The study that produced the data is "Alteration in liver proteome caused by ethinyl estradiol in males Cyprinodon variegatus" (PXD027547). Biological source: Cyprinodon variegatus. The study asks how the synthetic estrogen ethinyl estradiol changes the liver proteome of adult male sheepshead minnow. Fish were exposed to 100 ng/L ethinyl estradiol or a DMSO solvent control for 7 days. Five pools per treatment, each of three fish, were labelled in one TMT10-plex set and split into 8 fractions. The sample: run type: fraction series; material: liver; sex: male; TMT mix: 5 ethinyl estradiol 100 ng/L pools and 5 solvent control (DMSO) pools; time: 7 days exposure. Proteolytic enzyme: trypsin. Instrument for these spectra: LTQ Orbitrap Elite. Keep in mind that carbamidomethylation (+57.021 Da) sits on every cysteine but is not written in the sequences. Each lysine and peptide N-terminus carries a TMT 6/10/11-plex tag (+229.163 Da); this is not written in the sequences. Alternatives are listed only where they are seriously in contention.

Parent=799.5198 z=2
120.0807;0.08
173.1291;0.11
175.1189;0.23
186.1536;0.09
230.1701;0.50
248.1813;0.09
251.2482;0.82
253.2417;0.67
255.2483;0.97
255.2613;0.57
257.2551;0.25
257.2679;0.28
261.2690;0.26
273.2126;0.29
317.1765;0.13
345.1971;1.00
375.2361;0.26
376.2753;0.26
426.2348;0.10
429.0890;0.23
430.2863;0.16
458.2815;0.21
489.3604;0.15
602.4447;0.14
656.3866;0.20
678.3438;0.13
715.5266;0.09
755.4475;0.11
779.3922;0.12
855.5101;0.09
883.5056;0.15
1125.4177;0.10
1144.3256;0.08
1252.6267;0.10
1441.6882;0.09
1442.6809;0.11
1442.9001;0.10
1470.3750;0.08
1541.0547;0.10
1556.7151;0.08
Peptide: DLPTVQLLIK
Probability correct: 99%
Molecular formula: C69[13C]8H134N14[15N]2O19
Calculated monoisotopic mass: 1597.0220 Da
Bonds covered: 8 of 9
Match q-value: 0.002
Organism: Cyprinodon variegatus
Fragment ions: 230.1701 [tag ion], 345.1971 [b1], 376.2753 [y1], 426.2348 [internal PTVQ], 430.2863 [a2], 458.2815 [b2], 489.3604 [y2], 602.4447 [y3], 656.3866 [b4], 715.5266 [y4], 755.4475 [b5], 855.5101 [a6], 883.5056 [b6]